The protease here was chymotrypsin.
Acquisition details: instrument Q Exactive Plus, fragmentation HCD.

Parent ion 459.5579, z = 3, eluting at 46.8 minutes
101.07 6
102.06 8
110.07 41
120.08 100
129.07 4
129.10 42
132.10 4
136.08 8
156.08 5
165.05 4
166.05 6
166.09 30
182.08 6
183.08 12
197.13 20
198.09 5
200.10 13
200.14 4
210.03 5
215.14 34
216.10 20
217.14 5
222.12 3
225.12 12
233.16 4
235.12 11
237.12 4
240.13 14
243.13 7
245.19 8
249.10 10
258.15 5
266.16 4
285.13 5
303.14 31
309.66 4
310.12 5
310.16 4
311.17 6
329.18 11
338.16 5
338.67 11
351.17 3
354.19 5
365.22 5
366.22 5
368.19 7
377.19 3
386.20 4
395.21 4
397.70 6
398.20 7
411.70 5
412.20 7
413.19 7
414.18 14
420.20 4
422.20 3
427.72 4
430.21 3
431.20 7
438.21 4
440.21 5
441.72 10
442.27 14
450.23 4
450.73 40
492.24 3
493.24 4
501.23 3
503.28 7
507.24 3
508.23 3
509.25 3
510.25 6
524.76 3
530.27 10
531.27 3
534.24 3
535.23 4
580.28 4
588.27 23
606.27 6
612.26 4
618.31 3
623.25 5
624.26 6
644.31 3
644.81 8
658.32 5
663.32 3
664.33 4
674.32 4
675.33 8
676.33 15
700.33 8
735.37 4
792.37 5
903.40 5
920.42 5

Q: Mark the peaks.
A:
y1 +F 166.09
y2 +H 303.14
y3 +Q 431.20
y4 +V 530.27
y6 +DF 792.37
y7 +Q 920.42
y8++ +K 524.76
b2 +AQ 200.10
b6 700.33
y2-H2O 285.13
y3-H2O 413.19
y3-NH3 414.18
y7-NH3 903.40
y9-H2O++ 580.28
y10-H2O++ 644.31
y10-NH3++ 644.81
b2-NH3 183.08
b4-NH3 440.21
int. QEK-H2O 368.19
int. QEK 386.20
int. EKQD 501.23
imm(Q) 101.07
imm(E) 102.06
imm(H) 110.07
imm(F) 120.08

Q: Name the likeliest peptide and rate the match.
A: AQEKQDFVQHF
Probability: 0.99
Lower-ranked matches: none in contention

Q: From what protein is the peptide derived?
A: Farnesyl pyrophosphate synthase (FDPS, P14324), residues 77 to 87.

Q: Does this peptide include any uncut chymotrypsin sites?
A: Missed sites: 1, after F7.

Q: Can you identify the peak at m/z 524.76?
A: The identity of the m/z 524.76 peak is y8++: the last 8 residues (KQDFVQHF), charge 2+.

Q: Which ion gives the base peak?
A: m/z 120.08 is labelled imm(F), which refers to the immonium ion of phenylalanine.